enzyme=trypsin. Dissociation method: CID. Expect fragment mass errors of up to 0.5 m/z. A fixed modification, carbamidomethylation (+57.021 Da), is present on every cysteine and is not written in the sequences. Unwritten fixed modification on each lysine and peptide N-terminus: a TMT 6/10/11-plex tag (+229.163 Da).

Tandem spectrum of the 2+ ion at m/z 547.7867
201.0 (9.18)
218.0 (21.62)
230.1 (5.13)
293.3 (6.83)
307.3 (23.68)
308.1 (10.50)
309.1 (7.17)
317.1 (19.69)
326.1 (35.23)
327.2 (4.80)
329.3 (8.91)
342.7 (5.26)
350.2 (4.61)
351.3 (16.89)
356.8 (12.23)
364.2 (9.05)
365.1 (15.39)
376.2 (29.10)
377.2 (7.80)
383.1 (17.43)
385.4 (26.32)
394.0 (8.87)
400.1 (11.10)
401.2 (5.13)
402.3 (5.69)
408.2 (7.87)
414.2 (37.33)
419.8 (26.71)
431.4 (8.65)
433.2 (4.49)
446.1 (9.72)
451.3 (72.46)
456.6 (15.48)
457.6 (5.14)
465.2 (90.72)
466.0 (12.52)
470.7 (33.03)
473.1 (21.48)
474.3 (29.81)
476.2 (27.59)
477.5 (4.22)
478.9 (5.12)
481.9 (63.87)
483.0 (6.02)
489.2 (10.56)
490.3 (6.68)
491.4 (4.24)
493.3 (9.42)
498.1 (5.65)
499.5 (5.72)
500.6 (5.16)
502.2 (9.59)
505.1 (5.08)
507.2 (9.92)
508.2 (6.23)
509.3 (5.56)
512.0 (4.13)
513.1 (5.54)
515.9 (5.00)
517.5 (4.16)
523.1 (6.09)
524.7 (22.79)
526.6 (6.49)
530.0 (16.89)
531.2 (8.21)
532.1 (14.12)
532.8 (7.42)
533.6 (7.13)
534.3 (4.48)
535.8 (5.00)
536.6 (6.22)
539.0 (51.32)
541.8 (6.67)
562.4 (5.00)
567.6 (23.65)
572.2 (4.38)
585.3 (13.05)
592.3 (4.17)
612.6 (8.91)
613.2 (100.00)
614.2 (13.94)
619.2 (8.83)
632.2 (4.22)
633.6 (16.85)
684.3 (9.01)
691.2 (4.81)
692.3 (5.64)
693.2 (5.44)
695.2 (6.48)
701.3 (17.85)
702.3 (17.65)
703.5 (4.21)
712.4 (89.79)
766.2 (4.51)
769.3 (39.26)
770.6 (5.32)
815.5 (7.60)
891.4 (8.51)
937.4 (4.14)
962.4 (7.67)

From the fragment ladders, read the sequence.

Converting the precursor at m/z 547.7867 (2+) to neutral mass gives 1093.559 Da.

The y series is read from the C-terminus and starts from water plus a proton (19.018):
y2 326.1: +307.1 = a gap that could be C(+57.02) + F, or C(+57.02) + M(+15.99)
y3 383.1: +57.0 = G
y4 481.9: +98.8 = V
y5 619.2: +137.3 = H
y6 766.2: +147.0 = F
The gap from the last y ion to the whole peptide (MH+) is 328.4, which corresponds to V with the terminal +229.16

b-ion series, N-terminus onward, starting at 1.007 (a proton):
b1 329.3: +328.3 = V with the terminal +229.16
b2 476.2: +146.9 = F
b3 613.2: +137.0 = H
b4 712.4: +99.2 = V
b5 769.3: +56.9 = G
Step from the last b ion to MH+ less water: 307.3 = a gap that could be C(+57.02) + F, or C(+57.02) + M(+15.99)

Reading, N- to C-terminus: VFHVG<307.1> (unresolved stretches are given as masses).

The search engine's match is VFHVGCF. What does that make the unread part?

The gap of 307.1 is C(+57.02)F, calculated 307.099.
Its calculated mass is 1093.558 Da, and the precursor gives 1093.559.

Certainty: 98%
Peak identities:
y2 326.1
b1 329.3
y3-H2O 365.1
y3 383.1
b6 2+ 465.2
b2 476.2
y4 481.9
y4 13C 483.0
precursor-H2O 2+ 539.0
a3 585.3
b3 613.2
b3 13C 614.2
y5 619.2
b4 712.4
y6 766.2
b5 769.3